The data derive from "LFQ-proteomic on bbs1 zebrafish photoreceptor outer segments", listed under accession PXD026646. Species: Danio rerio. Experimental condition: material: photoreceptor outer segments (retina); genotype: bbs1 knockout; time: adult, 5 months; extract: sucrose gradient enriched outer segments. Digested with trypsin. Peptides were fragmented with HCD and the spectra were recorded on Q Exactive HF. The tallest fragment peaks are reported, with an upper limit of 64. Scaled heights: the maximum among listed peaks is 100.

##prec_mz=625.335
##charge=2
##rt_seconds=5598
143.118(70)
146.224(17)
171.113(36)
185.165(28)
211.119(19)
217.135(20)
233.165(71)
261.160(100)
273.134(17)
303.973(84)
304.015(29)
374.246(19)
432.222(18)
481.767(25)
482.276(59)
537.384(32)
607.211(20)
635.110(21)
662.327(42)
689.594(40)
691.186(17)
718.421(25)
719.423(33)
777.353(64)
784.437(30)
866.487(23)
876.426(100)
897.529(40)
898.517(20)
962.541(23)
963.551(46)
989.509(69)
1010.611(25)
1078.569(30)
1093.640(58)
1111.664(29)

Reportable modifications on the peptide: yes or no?
None.

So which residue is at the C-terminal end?
Arginine, R.

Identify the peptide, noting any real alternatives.
* LFIVDMVAGER [99%]

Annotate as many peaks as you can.
876.426 y8; 261.160 b2; 233.165 a2; 989.509 y9; 777.353 y7; 662.327 y6; 374.246 b3; 432.222 y4